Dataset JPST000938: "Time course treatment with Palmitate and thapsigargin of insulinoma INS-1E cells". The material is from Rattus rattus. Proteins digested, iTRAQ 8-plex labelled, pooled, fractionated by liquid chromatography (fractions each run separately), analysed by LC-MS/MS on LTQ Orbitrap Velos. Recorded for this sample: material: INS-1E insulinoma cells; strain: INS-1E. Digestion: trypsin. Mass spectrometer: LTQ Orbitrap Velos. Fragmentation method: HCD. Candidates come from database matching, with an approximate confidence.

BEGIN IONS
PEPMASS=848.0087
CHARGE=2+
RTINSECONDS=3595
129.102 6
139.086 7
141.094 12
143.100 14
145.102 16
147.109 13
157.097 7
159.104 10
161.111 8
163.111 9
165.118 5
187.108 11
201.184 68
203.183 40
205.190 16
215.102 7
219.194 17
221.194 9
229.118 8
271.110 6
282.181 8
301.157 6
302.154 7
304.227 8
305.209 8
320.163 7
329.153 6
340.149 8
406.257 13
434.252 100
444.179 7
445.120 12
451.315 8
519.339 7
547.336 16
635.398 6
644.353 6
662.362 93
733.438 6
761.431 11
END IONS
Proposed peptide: [iTRAQ8plex]-EIDVISVPSK[iTRAQ8plex], 99%
Mods: an iTRAQ 8-plex tag on the N-terminus and an iTRAQ 8-plex tag on K10
Calculated monoisotopic mass: 1694.0076 Da
Share of listed intensity explained: 47%
From protein: Kinesin-like protein KIF2C (Kif2c, Q62909)
Residues the ladder does not order: I5-V7, P8-S9
Fragment assignments:
b1+ 434.252
b3+ 662.362
b2+ 547.336
a1+ 406.257
internal SV 187.108
b4+ 761.431
y1+ 451.315
internal ID 229.118
cleaved tag 305.209
a2+ 519.339
internal DV 215.102
y3+ 635.398
a4+ 733.438
b3-H2O+ 644.353